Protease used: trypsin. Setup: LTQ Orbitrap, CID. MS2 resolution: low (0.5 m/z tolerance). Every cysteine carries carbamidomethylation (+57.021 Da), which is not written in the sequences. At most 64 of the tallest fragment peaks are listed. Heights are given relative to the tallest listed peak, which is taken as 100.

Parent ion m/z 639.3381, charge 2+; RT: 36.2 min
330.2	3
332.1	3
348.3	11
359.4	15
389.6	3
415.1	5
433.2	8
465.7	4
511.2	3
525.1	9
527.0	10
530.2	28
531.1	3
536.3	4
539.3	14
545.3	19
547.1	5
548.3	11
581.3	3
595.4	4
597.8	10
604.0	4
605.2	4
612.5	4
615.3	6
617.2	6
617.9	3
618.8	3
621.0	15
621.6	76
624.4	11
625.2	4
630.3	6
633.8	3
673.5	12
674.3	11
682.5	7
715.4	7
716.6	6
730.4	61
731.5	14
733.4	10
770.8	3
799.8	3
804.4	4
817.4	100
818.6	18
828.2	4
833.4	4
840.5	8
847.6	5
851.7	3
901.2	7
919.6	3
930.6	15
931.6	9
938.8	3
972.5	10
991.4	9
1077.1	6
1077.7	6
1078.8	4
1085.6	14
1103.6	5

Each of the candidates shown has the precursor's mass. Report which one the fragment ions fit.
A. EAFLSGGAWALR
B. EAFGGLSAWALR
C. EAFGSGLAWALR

A; EAFLSGGAWALR.

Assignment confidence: 99%
Peak labels: 359.4 y3 | 545.3 y4 | 673.5 y6 | 730.4 y7 | 817.4 y8 | 930.6 y9 | 1077.7 y10 | 539.3 y10++ | 348.3 b3 | 548.3 b5 | 733.4 b8 | 919.6 b9 | 1103.6 b11 | 330.2 b3-H2O | 715.4 b8-H2O | 972.5 b10-H2O | 1085.6 b11-H2O | 433.2 a4 | 731.5 y7 isotope | 818.6 y8 isotope | 931.6 y9 isotope | 1078.8 y10 isotope